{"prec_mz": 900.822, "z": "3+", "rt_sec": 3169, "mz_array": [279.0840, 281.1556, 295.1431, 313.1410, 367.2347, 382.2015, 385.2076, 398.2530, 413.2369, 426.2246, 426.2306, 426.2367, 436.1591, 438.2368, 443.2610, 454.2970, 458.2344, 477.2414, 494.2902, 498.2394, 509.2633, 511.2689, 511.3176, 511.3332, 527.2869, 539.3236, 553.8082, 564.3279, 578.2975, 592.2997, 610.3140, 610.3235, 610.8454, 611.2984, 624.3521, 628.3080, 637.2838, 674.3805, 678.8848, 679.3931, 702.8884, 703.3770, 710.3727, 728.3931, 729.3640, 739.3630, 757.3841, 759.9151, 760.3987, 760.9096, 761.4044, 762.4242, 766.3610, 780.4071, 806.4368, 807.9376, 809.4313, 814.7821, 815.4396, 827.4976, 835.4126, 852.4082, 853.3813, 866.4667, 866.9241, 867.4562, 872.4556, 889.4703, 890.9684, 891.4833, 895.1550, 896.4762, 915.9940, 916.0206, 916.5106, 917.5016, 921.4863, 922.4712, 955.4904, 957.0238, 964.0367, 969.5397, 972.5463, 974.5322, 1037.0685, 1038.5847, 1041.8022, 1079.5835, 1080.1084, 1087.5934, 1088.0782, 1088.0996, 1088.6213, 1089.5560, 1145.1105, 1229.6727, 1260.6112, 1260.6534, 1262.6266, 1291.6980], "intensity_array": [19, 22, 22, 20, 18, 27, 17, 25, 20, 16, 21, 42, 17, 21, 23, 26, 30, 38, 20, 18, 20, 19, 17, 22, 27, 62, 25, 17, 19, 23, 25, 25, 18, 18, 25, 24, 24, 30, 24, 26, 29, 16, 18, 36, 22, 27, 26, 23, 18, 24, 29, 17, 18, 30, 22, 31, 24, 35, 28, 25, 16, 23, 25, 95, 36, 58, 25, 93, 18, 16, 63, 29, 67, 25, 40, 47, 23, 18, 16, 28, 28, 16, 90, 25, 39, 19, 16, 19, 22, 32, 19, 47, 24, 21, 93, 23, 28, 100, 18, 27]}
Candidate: ELGLNTEIVNVNGGAIAIGHPIGASGAR
Certainty: almost certain
Formula: C116H194N36O38 | Theoretical neutral mass: 2699.4355 Da | Matched intensity: 31% | Bonds covered: 14 of 27 | Observed mass: 2699.444 Da
Fragment assignments: 866.4667 y19^2+; 972.5463 y21^2+; 915.9940 y20^2+; 895.1550 precursor-NH3^3+; 1088.0996 y23^2+ M+1; 426.2367 internal PIGAS; 1037.0685 y22^2+; 728.3931 y8; 1087.5934 y23^2+; 674.3805 y15^2+; 702.8884 y16^2+; 964.0367 y21-NH3^2+; 739.3630 b7-H2O; 527.2869 b5; 757.3841 b7; 610.3235 b6-H2O; 553.8082 y12^2+; 809.4313 y18^2+; 1229.6727 y26^2+; 759.9151 y17^2+; 413.2369 b4; 509.2633 b5-H2O; 611.2984 b6-NH3; 922.4712 y10; 969.5397 b9

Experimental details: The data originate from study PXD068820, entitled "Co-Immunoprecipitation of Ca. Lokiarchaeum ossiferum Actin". The analysed material came from Candidatus Lokiarchaeum ossiferum. Sample conditions: material: formaldehyde-crosslinked cell lysate; treatment: IgG beads (control); extract: immunoprecipitation, on-bead digest. Proteins were proteolysed with trypsin. Acquisition was done on timsTOF HT.